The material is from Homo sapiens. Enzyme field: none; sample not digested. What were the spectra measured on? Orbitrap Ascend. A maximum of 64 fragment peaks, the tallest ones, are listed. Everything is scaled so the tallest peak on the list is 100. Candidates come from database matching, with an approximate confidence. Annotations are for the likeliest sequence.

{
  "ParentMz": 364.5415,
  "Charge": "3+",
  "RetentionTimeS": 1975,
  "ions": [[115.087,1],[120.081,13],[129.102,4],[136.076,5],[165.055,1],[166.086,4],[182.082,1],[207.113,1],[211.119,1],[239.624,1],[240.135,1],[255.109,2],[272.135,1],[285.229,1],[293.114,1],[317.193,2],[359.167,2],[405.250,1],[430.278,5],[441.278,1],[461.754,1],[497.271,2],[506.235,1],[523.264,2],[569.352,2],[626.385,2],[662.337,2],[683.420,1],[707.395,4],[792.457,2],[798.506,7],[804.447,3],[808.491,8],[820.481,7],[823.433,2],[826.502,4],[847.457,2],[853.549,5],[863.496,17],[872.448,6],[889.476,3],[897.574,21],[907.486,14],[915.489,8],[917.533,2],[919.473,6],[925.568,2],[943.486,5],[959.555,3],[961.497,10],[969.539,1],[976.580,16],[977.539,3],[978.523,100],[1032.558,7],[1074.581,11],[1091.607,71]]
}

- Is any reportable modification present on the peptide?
  No modification to report.

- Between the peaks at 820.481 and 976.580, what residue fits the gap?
  Between the peaks lies a gap of 156.099, matching arginine (R), for which the residue mass is 156.101.

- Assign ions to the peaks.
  {"430.28": "y4", "820.48": "y7 +SFR", "976.58": "y8 +R", "272.14": "b2 +DR", "359.17": "b3 +S", "506.24": "b4 +F", "662.34": "b5 +R", "889.48": "b7 +AR", "569.35": "y5-NH3", "959.56": "y8-NH3", "255.11": "b2-NH3", "872.45": "b7-NH3", "943.49": "b8-NH3", "1091.61": "precursor", "120.08": "immonium F"}

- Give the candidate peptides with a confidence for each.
  1. DRSFRARAL - 0.99

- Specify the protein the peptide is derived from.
  Probable G-protein coupled receptor 25 (GPR25, O00155), residues 311 to 319.

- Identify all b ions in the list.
  b2, b3, b4, b5 and b7.

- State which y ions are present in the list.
  y4, y7 and y8.

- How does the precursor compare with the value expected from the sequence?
  Theoretical m/z = 364.5405, thus error = +2.8 ppm.